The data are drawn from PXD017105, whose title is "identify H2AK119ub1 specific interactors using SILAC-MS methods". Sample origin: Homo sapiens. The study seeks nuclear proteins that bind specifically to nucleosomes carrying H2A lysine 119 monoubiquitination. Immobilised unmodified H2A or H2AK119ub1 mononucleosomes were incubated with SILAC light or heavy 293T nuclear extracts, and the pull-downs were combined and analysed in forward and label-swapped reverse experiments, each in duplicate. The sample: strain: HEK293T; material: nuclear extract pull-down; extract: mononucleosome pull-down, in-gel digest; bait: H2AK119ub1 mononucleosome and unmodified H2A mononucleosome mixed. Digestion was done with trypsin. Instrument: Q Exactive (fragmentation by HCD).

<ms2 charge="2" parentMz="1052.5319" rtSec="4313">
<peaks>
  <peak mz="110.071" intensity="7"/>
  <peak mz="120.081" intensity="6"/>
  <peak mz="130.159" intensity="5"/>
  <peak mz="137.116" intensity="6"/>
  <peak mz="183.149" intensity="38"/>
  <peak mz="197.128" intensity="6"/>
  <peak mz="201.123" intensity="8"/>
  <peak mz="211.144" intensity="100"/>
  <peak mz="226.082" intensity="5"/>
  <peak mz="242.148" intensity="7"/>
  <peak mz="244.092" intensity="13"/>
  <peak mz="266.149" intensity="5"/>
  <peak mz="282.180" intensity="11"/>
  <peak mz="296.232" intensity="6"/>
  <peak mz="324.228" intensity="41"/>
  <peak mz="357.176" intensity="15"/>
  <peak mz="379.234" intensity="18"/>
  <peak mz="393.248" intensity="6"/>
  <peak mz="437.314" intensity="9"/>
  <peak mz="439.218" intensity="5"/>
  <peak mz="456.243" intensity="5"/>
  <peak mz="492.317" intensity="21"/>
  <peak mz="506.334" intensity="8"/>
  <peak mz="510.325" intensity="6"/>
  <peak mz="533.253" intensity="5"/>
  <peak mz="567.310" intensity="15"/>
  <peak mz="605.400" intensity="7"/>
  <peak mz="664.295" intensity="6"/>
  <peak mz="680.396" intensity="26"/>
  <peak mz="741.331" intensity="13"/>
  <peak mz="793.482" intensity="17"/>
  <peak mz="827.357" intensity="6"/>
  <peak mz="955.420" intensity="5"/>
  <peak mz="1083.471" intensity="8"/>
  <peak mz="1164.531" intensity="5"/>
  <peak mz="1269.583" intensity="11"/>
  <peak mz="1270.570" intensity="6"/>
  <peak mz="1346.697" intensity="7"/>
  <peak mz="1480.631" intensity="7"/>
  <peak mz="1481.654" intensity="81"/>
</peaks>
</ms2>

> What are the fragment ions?
y13 at 1481.654, internal PLI at 324.228, b5-H2O at 492.317, b4-H2O at 379.234, y13^2+ at 741.331, b3-H2O at 282.180, y11 at 1269.583, b2 at 201.123, y9 at 1083.471, b6-H2O at 605.400, y6 at 664.295, b5 at 510.325, y7 at 827.357, y10-H2O at 1164.531, y5 at 533.253, y8 at 955.420

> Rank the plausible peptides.
ISVPLIPDSVQQYMSSSSR(+10.01) [confident, 99%]

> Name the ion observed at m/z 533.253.
Peak at m/z 533.253, assigned y5: the last 5 residues (SSSSR), charge 1+.

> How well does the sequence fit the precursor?
A theoretical m/z of 1052.5346 puts the error at -2.5 ppm.